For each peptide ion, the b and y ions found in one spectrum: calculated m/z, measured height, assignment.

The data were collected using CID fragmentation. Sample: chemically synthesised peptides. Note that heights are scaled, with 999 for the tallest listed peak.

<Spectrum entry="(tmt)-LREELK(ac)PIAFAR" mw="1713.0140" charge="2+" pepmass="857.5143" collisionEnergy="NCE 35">
<mz>246.156 343.254 393.224 464.262 499.355 520.819 543.819 569.345 577.346 608.340 625.887 628.398 661.406 674.398 686.391 734.940 757.441 770.458 844.504 870.525 957.588 1040.630 1086.631 1137.683 1215.673 1250.767 1321.804 1371.774 1468.873 1539.910</mz>
<intensity>20 190 80 110 250 440 50 220 20 10 639 380 999 460 210 759 949 559 210 230 859 659 400 10 509 190 210 50 140 509</intensity>
<annotation>"y2" "b1" "y3" "y4" "b2" "b6 2+" "y9 2+" "b7 2+" "y5" "y10 2+" "b8 2+" "b3" "b9 2+" "y6" "y11 2+" "b10 2+" "b4" "b11 2+" "y7" "b5" "y8" "b6" "y9" "b7" "y10" "b8" "b9" "y11" "b10" "b11"</annotation>
</Spectrum>

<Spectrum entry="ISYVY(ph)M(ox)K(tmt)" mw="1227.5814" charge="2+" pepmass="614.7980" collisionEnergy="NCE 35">
<mz>201.123 364.187 376.276 433.208 463.255 514.740 523.311 558.256 706.285 766.341 853.320 865.409 1028.473</mz>
<intensity>10 120 340 390 130 999 290 230 110 989 60 320 40</intensity>
<annotation>"b2" "b3" "y1" "y4 2+" "b4" "y5 2+" "y2" "y6 2+" "b5" "y3" "b6" "y4" "y5"</annotation>
</Spectrum>

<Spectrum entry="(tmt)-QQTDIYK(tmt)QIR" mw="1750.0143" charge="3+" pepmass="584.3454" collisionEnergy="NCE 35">
<mz>175.119 358.229 416.262 468.795 486.287 525.337 633.374 668.387 697.404 702.362 732.417 788.959 815.446</mz>
<intensity>20 30 10 20 40 999 20 100 70 460 220 190 30</intensity>
<annotation>"y1" "b1" "y3" "y5 2+" "b2" "y6 2+" "y8 2+" "b7 2+" "y9 2+" "b4" "b8 2+" "b9 2+" "b5"</annotation>
</Spectrum>